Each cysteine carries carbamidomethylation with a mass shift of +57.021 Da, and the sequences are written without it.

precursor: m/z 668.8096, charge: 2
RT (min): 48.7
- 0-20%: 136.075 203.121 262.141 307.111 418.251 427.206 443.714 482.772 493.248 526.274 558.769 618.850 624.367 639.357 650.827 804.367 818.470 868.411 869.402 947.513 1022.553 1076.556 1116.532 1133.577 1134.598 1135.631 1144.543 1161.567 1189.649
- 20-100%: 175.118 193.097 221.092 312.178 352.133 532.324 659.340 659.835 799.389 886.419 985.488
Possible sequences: {"GYMVSCLVDHR": "99%"}
Chemical formula: C56H89N17O17S2
Precursor error: -1.3 ppm
Explained intensity: 60%
Bonds covered: 9 of 10
Protein: Golgi apparatus protein 1 (GLG1, Q92896)
Matched peaks: [(136.075, "imm Y"), (175.118, "y1"), (193.097, "a2"), (221.092, "b2"), (312.178, "y2"), (352.133, "b3"), (427.206, "y3"), (443.714, "y7(2+)"), (493.248, "y8(2+)"), (526.274, "y4"), (558.769, "y9(2+)"), (639.357, "y5"), (799.389, "y6"), (868.411, "y7-H2O"), (886.419, "y7"), (985.488, "y8"), (1116.532, "y9")]

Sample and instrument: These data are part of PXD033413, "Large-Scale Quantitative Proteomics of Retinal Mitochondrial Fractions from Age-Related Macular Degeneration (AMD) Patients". Sample: Homo sapiens. Conditions of this sample: material: retinal pigment epithelium, organelle-enriched fraction; clinical group: early AMD (Minnesota Grading System stage 2). Proteolysis: trypsin. Note that the instrument was Orbitrap Fusion Lumos.